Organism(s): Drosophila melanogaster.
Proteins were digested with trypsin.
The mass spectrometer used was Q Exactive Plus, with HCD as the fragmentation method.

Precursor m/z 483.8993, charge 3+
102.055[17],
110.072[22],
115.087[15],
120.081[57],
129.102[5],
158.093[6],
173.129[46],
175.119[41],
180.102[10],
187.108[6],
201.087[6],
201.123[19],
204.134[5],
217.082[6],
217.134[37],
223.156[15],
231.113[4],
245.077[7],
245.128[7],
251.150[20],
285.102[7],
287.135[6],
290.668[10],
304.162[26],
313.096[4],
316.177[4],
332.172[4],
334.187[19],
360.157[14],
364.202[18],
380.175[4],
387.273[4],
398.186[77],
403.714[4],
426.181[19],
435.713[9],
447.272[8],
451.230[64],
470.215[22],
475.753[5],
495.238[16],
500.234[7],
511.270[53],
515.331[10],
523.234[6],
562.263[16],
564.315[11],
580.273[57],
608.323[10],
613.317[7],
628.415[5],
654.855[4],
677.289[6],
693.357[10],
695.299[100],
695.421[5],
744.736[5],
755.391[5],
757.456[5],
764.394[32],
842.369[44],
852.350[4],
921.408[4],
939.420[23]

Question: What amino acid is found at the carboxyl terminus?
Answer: It is arginine (R).

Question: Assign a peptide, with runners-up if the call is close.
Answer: {"LM(ox)HIPFDEFER": "99%"}

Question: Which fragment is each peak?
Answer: 175.119 = y1+; 304.162 = y2+; 451.230 = y3+; 580.273 = y4+; 695.299 = y5+; 842.369 = y6+; 939.420 = y7+; 470.215 = y7++; 398.186 = b3+; 511.270 = b4+; 608.323 = b5+; 755.391 = b6+; 435.713 = b7++; 500.234 = b8++; 158.093 = y1-NH3+; 287.135 = y2-NH3+; 562.263 = y4-H2O+; 677.289 = y5-H2O+; 921.408 = y7-H2O+; 334.187 = b3-CH4SO+; 380.175 = b3-H2O+; 447.272 = b4-CH4SO+; 217.082 = internal DE-CO; 217.134 = internal PF-CO; 223.156 = internal HI-CO; 245.077 = internal DE; 245.128 = internal PF; 251.150 = internal HI; 285.102 = internal M(ox)H; 360.157 = internal PFD; 495.238 = internal M(ox)HIP; 102.055 = imm. E; 110.072 = imm. H; 120.081 = imm. F
Further peaks fit a co-eluting peptide: RLPLGSAELQVIR, 3+, precursor 484.63. Ions: 387.273 = y3+; 515.331 = y4+; 628.415 = y5+; 695.421 = b7+; 757.456 = y6+